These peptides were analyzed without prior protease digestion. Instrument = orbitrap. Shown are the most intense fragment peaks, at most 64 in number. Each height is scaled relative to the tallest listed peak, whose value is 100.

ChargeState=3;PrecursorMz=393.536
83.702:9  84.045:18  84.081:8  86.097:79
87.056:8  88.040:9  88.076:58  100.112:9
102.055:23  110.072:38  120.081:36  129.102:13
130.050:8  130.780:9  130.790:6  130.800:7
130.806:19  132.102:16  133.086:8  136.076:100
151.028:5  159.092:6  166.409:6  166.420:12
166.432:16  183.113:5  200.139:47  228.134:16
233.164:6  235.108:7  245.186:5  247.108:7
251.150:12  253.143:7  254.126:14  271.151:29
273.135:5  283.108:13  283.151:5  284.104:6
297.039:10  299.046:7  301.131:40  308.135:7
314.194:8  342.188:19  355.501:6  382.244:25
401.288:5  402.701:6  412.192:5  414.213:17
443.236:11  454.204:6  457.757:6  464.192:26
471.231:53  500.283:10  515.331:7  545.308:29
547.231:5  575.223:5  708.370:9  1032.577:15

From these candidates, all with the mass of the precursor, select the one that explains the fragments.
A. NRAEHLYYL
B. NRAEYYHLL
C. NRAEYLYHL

B. Matching the b and y ions to the spectrum gives 5 for A, 8 for B and 6 for C.

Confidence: very high
Assignments: [(84.05, "Imm-E-18"), (86.10, "Imm-L/I"), (87.06, "a1"), (102.06, "Imm-E"), (110.07, "Imm-H"), (132.10, "y1"), (136.08, "Imm-Y"), (245.19, "y2"), (251.15, "int. HL"), (253.14, "b2-18"), (254.13, "b2-17"), (271.15, "b2"), (273.14, "int. YH-28"), (301.13, "int. YH"), (314.19, "a3"), (342.19, "b3"), (382.24, "y3"), (414.21, "int. YHL"), (443.24, "a4"), (454.20, "b4-17"), (464.19, "int. YYH"), (471.23, "b4"), (545.31, "y4"), (708.37, "y5")]